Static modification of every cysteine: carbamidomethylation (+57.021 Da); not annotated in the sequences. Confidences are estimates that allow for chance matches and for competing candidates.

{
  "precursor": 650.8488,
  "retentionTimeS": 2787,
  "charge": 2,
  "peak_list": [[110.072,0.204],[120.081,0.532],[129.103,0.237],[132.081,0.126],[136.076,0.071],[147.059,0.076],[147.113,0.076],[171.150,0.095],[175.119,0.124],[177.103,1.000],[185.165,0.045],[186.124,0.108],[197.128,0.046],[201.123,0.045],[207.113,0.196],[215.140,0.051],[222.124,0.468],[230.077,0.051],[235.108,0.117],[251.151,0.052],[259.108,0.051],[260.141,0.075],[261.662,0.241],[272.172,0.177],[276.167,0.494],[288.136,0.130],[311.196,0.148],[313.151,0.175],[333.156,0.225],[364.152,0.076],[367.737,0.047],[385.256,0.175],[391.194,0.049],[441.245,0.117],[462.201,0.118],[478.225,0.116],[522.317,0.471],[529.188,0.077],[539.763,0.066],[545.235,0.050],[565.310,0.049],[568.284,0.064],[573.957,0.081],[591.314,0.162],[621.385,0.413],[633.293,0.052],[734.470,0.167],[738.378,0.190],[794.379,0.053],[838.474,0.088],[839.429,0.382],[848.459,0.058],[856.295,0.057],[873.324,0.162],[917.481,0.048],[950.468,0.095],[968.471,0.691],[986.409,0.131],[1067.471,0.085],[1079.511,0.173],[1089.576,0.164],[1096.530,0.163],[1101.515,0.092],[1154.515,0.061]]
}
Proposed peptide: SFEVVQVLHDK
ID confidence: 0.50
Peak annotations:
110.072: immonium H
120.081: immonium F
129.103: y1-H2O
147.113: y1
207.113: a2
235.108: b2
364.152: b3
838.474: y7

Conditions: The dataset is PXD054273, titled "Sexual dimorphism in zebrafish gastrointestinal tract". This sample is of Danio rerio origin. Conditions of this sample: material: gastrointestinal tract. The sample was digested using trypsin. The mass spectrometer used was Q Exactive HF, with HCD as the fragmentation method.